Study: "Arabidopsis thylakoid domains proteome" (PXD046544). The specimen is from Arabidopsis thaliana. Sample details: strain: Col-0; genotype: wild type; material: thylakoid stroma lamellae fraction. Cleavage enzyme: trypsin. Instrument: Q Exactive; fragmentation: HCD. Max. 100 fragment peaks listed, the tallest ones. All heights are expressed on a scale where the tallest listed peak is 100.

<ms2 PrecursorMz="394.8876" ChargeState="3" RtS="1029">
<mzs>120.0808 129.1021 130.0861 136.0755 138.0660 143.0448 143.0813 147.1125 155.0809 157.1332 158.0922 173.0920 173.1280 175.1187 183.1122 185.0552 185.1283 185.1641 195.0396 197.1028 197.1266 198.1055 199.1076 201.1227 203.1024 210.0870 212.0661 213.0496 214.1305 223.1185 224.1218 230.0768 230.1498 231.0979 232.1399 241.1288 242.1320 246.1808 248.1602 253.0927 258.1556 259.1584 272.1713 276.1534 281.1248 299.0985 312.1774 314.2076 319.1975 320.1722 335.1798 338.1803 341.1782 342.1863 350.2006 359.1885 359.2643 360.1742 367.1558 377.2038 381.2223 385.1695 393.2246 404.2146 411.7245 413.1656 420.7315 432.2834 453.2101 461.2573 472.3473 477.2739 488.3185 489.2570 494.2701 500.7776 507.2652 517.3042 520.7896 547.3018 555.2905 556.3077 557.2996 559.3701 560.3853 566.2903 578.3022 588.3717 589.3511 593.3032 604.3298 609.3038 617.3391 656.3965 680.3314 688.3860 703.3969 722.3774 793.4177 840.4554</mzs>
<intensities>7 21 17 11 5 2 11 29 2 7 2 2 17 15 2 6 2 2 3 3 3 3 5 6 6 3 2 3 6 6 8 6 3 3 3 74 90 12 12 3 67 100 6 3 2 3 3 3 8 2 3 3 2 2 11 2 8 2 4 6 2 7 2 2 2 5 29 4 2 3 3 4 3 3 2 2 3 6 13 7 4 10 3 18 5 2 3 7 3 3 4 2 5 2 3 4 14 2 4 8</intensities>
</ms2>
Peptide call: AASLHDGVLATK [secure]
Modified residues: none
Calculated mass: 1181.6404 Da
Precursor mass error: +0.5 ppm
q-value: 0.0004
Order taken from the database: G7-V8
Fragment assignments:
- 147.1125: y1 +K
- 248.1602: y2 +T
- 319.1975: y3 +A
- 432.2834: y4 +L
- 588.3717: y6 +GV
- 703.3969: y7 +D
- 840.4554: y8 +H
- 420.7315: y8^2+
- 477.2739: y9^2+ +L
- 520.7896: y10^2+ +S
- 556.3077: y11^2+ +A
- 143.0813: b2 +AA
- 129.1021: y1-H2O
- 130.0861: y1-NH3
- 230.1498: y2-H2O
- 411.7245: y8-H2O^2+
- 547.3018: y11-H2O^2+
- 320.1722: int SLH-H2O
- 338.1803: int SLH
- 453.2101: int SLHD